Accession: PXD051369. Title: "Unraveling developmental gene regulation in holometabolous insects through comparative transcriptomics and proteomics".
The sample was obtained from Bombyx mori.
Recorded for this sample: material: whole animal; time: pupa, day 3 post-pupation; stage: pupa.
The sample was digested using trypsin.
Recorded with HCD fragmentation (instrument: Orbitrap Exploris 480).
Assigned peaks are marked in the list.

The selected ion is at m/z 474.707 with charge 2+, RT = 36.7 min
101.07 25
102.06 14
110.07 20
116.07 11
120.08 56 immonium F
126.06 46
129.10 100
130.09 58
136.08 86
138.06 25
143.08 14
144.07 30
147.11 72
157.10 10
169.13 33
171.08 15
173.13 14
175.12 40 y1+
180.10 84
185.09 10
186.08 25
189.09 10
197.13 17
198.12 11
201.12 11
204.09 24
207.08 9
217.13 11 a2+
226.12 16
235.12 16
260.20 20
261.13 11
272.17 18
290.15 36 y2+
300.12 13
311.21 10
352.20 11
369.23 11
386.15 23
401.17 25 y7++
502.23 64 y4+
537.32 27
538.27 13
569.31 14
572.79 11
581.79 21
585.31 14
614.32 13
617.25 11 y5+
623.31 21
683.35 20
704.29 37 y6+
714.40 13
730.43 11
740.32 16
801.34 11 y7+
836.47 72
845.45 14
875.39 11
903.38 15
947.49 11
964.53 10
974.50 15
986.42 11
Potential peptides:
#1 FPSDPDDR (high)
Modifications: none; Theoretical neutral mass: 947.3985 Da; Backbone bonds with an ion: 6 of 7; Species: Bombyx mori; Observed mass: 947.399 Da; Order not fixed by the main ion series: P5-D6